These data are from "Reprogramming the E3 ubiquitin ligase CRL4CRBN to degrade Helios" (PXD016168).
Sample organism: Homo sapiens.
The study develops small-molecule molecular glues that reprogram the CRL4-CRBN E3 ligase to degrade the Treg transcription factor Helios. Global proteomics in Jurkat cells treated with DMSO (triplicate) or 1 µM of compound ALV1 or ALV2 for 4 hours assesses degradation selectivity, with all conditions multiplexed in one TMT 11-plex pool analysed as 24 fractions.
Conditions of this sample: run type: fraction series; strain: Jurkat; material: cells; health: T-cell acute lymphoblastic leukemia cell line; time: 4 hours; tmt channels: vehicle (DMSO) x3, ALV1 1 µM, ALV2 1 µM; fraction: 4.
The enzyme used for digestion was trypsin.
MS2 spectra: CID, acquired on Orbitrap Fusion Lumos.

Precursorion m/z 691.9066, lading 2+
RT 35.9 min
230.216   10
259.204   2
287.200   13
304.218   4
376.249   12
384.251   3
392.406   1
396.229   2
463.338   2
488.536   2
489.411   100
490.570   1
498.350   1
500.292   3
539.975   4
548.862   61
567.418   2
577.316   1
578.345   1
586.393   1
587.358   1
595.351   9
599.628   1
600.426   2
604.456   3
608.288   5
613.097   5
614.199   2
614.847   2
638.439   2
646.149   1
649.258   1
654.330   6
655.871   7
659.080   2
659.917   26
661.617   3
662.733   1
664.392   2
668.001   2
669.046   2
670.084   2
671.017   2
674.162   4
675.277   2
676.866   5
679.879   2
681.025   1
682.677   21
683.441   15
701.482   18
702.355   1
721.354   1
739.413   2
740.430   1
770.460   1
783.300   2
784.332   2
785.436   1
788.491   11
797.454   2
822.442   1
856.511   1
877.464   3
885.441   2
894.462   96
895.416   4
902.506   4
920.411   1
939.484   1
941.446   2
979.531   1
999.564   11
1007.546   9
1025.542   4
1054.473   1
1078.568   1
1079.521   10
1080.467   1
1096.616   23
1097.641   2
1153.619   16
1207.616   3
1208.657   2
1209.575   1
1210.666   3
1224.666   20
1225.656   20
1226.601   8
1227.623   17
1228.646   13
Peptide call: (tmt)-GPPNSPDLK(tmt), 0.99
PTMs: a TMT 6/10/11-plex tag on the N-terminus and a TMT 6/10/11-plex tag on K9; Formula: C56[13C]8H105N13[15N]2O18; Monoisotopic mass: 1381.7971 Da; Share of listed intensity explained: 30%; Bond coverage: 6 of 8; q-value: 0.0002; Protein match: Rho guanine nucleotide exchange factor 18 (ARHGEF18, Q6ZSZ5); Position in protein: 944-952
Ion assignments: 259.20 [a1] | 287.20 [b1] | 384.25 [b2] | 500.29 [y7^2] | 577.32 [b4-H2O] | 586.39 [y3-H2O] | 587.36 [y3-NH3] | 595.35 [b4] | 664.39 [b5-H2O] | 683.44 [y4-H2O] | 770.46 [y5-H2O] | 788.49 [y5] | 877.46 [b7-NH3] | 894.46 [b7] | 902.51 [y6] | 999.56 [y7] | 1007.55 [b8] | 1078.57 [y8-H2O] | 1096.62 [y8]